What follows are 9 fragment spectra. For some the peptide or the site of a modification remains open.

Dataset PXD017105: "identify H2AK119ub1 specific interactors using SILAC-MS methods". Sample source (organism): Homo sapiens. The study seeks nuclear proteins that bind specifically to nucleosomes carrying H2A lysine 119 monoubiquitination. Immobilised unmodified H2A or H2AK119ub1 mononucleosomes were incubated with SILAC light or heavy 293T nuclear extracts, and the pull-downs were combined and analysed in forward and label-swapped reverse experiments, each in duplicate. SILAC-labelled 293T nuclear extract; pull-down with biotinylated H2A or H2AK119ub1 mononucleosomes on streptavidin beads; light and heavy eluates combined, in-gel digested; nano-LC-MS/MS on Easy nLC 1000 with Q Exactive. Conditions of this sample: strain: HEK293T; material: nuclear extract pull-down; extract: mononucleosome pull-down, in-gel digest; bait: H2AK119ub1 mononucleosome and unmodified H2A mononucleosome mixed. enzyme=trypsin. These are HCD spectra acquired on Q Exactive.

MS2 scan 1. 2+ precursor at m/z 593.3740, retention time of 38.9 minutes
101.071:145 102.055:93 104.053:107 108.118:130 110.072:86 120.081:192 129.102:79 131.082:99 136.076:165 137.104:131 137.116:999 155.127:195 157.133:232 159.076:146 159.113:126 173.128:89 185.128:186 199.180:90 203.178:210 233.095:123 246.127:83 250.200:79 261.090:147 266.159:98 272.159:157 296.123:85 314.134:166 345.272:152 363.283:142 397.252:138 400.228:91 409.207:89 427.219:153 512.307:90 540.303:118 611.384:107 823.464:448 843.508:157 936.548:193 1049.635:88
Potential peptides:
  K(+8)LLPDTILEK(+8) (high)
Theoretical neutral mass: 1184.7351 Da; Bonds covered: 6 of 9; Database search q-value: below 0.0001
Fragment assignments: {"y1": 155.127, "y3": 397.252, "y5": 611.384, "y7": 823.464, "y8": 936.548, "y9": 1049.635, "b2": 250.200, "b3": 363.283, "y1-H2O": 137.116, "y2-H2O": 266.159, "b3-H2O": 345.272, "int PDT-H2O": 296.123, "int PDT": 314.134, "int LPDT": 427.219, "int PDTIL": 540.303, "immonium E": 102.055}

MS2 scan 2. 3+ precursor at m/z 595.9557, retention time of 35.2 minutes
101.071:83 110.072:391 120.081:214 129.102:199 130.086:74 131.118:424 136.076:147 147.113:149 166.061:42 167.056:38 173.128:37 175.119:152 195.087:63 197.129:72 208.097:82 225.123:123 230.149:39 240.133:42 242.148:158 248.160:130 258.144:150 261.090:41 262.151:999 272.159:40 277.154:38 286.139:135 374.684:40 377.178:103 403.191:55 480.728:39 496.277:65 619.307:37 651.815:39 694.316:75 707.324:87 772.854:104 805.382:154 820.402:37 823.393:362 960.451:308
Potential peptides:
  LQGDANNLHGFE(me)VDSR (low)
Fragment assignments: {"y1": 175.119, "y2": 262.151, "y3": 377.178, "y5": 619.307, "y7": 823.393, "y8": 960.451, "y8++": 480.728, "y14++": 772.854, "b2": 242.148, "y6-H2O++": 374.684, "y7-H2O": 805.382, "y7-H2O++": 403.191, "b2-NH3": 225.123, "int HG": 195.087, "immonium Q": 101.071, "immonium H": 110.072, "immonium F": 120.081}

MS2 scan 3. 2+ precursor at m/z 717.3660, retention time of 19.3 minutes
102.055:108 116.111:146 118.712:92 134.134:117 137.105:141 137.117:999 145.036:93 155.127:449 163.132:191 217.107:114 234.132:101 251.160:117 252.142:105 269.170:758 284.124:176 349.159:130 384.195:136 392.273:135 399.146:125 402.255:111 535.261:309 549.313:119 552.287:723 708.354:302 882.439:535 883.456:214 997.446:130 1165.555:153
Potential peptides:
  K(+8)NTATQETGPENK(+8) (low)
Fragment assignments: {"y1": 155.127, "y2": 269.170, "y5": 552.287, "b2": 251.160, "b8": 882.439, "b11": 1165.555, "y1-H2O": 137.117, "y2-NH3": 252.142, "y5-NH3": 535.261, "b2-NH3": 234.132, "prec-H2O++": 708.354, "int GPE": 284.124, "immonium E": 102.055}

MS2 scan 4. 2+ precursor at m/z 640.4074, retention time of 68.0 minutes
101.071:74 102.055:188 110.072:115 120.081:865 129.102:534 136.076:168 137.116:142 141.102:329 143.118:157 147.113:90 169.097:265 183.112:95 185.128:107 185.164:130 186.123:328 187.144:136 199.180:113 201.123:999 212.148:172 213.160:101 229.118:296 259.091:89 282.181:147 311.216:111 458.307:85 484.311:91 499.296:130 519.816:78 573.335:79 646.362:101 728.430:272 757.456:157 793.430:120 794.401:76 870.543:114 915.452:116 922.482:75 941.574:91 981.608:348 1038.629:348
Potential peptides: unknown

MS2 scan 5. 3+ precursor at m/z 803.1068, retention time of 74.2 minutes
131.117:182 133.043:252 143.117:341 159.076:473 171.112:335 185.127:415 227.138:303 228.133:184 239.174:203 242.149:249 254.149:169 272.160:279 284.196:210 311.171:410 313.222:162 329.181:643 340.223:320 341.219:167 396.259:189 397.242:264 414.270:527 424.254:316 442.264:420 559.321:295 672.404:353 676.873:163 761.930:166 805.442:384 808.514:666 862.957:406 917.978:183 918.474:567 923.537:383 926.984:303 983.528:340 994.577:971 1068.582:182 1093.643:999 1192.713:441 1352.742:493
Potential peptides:
  TGLGLLQDSGLC(cam)VVADK(+8)LNFIR(+10) (high)
Theoretical neutral mass: 2406.3060 Da; Bonds covered: 17 of 21; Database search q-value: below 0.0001
Fragment assignments: {"y1": 185.127, "y4": 559.321, "y5": 672.404, "y6": 808.514, "y7": 923.537, "y8": 994.577, "y9": 1093.643, "y10": 1192.713, "y11": 1352.742, "y11++": 676.873, "y13++": 761.930, "y14++": 805.442, "y15++": 862.957, "y16++": 926.984, "y17++": 983.528, "y19++": 1068.582, "b2": 159.076, "b3": 272.160, "b4": 329.181, "b5": 442.264, "y16-H2O++": 917.978, "y16-NH3++": 918.474, "b3-H2O": 254.149, "b4-H2O": 311.171, "b5-H2O": 424.254, "a5": 414.270, "int GL-CO": 143.117, "int GL": 171.112, "int LN": 228.133, "int LQ": 242.149, "int LGL": 284.196, "int GLGL": 341.219, "immonium C(cam)": 133.043}

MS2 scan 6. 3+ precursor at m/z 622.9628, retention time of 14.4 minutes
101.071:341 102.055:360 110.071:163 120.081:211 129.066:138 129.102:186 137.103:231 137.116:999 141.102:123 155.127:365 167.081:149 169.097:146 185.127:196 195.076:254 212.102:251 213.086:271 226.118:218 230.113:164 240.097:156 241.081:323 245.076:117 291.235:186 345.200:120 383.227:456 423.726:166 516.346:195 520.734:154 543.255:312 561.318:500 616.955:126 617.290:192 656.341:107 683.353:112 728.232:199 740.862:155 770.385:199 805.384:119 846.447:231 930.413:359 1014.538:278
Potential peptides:
  QEEDEDYR(+10)EFPQK(+8)K(+8) (high)
Theoretical neutral mass: 1865.8642 Da; Bonds covered: 7 of 13; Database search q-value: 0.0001
Fragment assignments: {"y1": 155.127, "y2": 291.235, "y4": 516.346, "y8++": 561.318, "y10++": 683.353, "y11++": 740.862, "y12++": 805.384, "y1-H2O": 137.116, "b2-H2O": 240.097, "b2-NH3": 241.081, "b6-H2O": 728.232, "a1": 101.071, "a2": 230.113, "prec-H2O+++": 616.955, "prec-NH3+++": 617.290, "immonium E": 102.055, "immonium F": 120.081}

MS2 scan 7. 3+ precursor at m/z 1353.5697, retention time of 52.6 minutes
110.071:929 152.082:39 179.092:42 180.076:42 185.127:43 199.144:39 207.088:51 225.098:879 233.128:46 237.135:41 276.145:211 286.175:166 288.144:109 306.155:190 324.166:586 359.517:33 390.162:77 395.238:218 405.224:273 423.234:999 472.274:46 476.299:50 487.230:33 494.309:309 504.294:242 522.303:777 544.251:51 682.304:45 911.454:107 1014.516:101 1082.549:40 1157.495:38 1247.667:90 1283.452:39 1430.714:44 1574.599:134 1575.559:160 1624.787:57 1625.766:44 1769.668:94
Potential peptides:
  HSVVVPYEPPEVGSDC(cam)TTIHYNYMC(cam)NSSC(cam)MGGMNR(+10) (fairly high)
Theoretical neutral mass: 4057.6859 Da; Bonds covered: 9 of 34; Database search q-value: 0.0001
Fragment assignments: {"y1": 185.127, "y4": 487.230, "y5": 544.251, "y11": 1283.452, "y27++": 1574.599, "b2": 225.098, "b3": 324.166, "b4": 423.234, "b5": 522.303, "b8": 911.454, "b2-H2O": 207.088, "b3-H2O": 306.155, "b4-H2O": 405.224, "b5-H2O": 504.294, "a4": 395.238, "a5": 494.309, "int VV": 199.144, "int SVV": 286.175, "int PYE": 390.162, "immonium H": 110.071}

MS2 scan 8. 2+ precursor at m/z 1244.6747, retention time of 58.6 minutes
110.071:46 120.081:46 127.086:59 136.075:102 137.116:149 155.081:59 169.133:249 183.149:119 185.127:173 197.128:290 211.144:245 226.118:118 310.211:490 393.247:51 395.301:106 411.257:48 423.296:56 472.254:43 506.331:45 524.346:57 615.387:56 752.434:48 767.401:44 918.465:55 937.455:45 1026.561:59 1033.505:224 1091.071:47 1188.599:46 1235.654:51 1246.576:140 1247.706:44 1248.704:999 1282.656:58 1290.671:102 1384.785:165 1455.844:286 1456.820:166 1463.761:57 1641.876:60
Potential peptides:
  LPVITC(cam)YADAK(+8)PGLQTHGFIIR(+10) (fairly high)
Theoretical neutral mass: 2487.3427 Da; Bonds covered: 10 of 21; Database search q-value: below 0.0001
Fragment assignments: {"y1": 185.127, "y5": 615.387, "y6": 752.434, "y11": 1248.704, "y13": 1455.844, "b2": 211.144, "b3": 310.211, "b4": 423.296, "b5": 524.346, "b8": 918.465, "b9": 1033.505, "b5-H2O": 506.331, "a2": 183.149, "a4": 395.301, "prec-H2O++": 1235.654, "int PG-CO": 127.086, "int PG": 155.081, "int PV-CO": 169.133, "int PV": 197.128, "int PVIT": 411.257, "immonium H": 110.071, "immonium F": 120.081, "immonium Y": 136.075}

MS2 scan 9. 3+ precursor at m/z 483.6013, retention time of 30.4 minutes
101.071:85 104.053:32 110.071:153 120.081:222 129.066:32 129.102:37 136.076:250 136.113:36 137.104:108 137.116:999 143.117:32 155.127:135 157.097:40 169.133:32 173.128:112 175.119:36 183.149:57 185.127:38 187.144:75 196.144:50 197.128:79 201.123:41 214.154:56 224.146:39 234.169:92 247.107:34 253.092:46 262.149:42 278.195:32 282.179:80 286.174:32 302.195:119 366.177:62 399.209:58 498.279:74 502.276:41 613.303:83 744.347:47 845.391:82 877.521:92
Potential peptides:
  AK(+8)LDHVQFAEFK(+8) (low)
Fragment assignments: {"y1": 155.127, "y2": 302.195, "y4": 502.276, "y1-H2O": 137.116, "immonium Q": 101.071, "immonium H": 110.071, "immonium F": 120.081}